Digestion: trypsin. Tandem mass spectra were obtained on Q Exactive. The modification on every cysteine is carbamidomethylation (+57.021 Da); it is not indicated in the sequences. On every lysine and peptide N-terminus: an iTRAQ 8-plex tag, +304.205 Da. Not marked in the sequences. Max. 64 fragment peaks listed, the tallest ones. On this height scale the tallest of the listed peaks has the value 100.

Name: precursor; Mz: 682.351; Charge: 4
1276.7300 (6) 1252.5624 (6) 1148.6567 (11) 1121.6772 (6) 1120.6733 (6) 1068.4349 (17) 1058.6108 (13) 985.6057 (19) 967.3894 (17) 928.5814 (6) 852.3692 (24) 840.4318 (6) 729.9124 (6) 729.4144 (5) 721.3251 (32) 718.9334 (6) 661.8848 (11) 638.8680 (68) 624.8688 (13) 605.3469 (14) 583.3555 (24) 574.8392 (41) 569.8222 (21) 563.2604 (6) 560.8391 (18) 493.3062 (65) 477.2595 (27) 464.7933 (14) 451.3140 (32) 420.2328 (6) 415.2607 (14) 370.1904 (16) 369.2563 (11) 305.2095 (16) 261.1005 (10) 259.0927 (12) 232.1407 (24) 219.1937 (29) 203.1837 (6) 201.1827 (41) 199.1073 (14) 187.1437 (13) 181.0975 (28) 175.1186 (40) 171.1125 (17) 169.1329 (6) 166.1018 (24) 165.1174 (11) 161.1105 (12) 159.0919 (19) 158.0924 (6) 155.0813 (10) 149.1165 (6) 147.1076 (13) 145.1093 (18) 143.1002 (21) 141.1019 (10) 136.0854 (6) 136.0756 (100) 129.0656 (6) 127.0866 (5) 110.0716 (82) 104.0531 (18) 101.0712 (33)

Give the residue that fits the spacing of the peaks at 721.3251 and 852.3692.
It works out to 131.0441, which fits methionine (M) (residue mass 131.0405).

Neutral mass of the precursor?
(m/z − 1.00728) × 4 = 2725.375 Da.

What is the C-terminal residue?
R = arginine.

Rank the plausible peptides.
1) RIPSAVGYQPTLATDMGTMQER, 99%

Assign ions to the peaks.
175.1186 [y1 +R] | 563.2604 [y4 +MQE] | 721.3251 [y6 +GT] | 852.3692 [y7 +M] | 967.3894 [y8 +D] | 1068.4349 [y9 +T] | 1252.5624 [y11 +LA] | 415.2607 [b5++] | 928.5814 [b6 +V] | 464.7933 [b6++] | 985.6057 [b7 +G] | 493.3062 [b7++] | 1148.6567 [b8 +Y] | 574.8392 [b8++] | 1276.7300 [b9 +Q] | 638.8680 [b9++] | 158.0924 [y1-NH3] | 729.4144 [b11-NH3++] | 1120.6733 [a8] | 171.1125 [int. AV] | 181.0975 [int. PT-H2O] | 199.1073 [int. PT] | 101.0712 [immonium Q] | 104.0531 [immonium M] | 136.0756 [immonium Y] | 305.2095 [cleaved tag] | 729.9124 [b11-NH3++ iso1] | 1121.6772 [a8 iso1]